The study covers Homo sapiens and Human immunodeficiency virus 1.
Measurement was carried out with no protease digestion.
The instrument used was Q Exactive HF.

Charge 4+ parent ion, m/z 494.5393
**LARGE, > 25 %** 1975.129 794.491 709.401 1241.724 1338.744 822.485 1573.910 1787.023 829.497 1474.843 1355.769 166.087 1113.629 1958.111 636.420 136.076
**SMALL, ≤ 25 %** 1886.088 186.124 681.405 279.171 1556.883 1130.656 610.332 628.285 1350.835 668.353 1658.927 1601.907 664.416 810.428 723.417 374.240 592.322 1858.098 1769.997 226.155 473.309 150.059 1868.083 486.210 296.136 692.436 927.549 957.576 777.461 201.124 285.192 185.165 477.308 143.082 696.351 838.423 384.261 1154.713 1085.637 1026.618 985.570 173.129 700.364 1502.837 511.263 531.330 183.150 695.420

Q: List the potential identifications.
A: IGQRRFNLQKNFVGKVA
How sure: high
Other possibilities: none found

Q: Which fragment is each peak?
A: 374.240 y4; 473.309 y5; 985.570 b8; 1113.629 b9; 1241.724 b10; 1355.769 b11; 1502.837 b12; 1601.907 b13; 1658.927 b14; 1787.023 b15; 1886.088 b16; 1338.744 b11-NH3; 1769.997 b15-NH3; 1868.083 b16-H2O; 957.576 a8; 1085.637 a9; 1474.843 a12; 1573.910 a13; 1858.098 a16; 1975.129 prec; 285.192 internal-VGK; 384.261 internal-VGKV
Likely co-fragmented peptide: SAHSKVVIF/2 at m/z 494.28, with 166.087 y1; 279.171 y2; 296.136 b3; 477.308 y4; 511.263 b5; 610.332 b6; 692.436 y6; 709.401 b7; 822.485 b8; 829.497 y7